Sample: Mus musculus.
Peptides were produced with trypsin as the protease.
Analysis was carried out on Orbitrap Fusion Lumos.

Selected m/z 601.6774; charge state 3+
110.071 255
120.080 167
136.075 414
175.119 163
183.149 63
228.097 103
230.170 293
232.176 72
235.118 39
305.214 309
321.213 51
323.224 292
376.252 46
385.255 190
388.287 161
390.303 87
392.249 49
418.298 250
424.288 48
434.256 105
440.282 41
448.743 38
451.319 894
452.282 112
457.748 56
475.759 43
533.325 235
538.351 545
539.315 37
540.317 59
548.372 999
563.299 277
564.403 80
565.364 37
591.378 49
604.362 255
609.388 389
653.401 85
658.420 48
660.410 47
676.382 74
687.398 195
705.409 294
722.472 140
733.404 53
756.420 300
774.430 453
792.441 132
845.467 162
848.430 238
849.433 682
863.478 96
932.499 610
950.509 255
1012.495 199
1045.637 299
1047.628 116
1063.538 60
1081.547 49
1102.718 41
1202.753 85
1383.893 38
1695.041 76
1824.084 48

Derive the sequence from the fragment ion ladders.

Neutral mass 1802.010 Da (precursor m/z 601.6774, 3+).

y ladder, read from the C-terminal end, beginning with water plus a proton (19.018):
y1 451.319: +432.301 = K(+304.21)
y2 538.351: +87.032 = S
y3 609.388: +71.037 = A
y4 722.472: +113.084 = L/I
Between the last y ion and the whole peptide (MH+): 1080.55 = an unread stretch

b series, read from the N-terminus, beginning at a proton (1.007):
b1 418.298: +417.291 = L/I with the terminal +304.21
b2 533.325: +115.027 = D
b3 604.362: +71.037 = A
b4 705.409: +101.047 = T
b5 792.441: +87.032 = S
b6 863.478: +71.037 = A
b7 950.509: +87.031 = S
b8 1081.547: +131.038 = M

Record: peptide [+304.2071]-IDATSASMLASK[+304.2071], matched; mass 1802.010 Da, calculated. The ladders do not distinguish L from I.

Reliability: very high, 99%
Assignments: y1 451.319, y2 538.351, y3 609.388, y4 722.472, b1 418.298, b2 533.325, b3 604.362, b4 705.409, b5 792.441, b6 863.478, b7 950.509, b8 1081.547, y3-H2O 591.378, b4-H2O 687.398, b5-H2O 774.430, b6-H2O 845.467, b7-H2O 932.499, b8-H2O 1063.538, a1 390.303, cleaved tag 305.214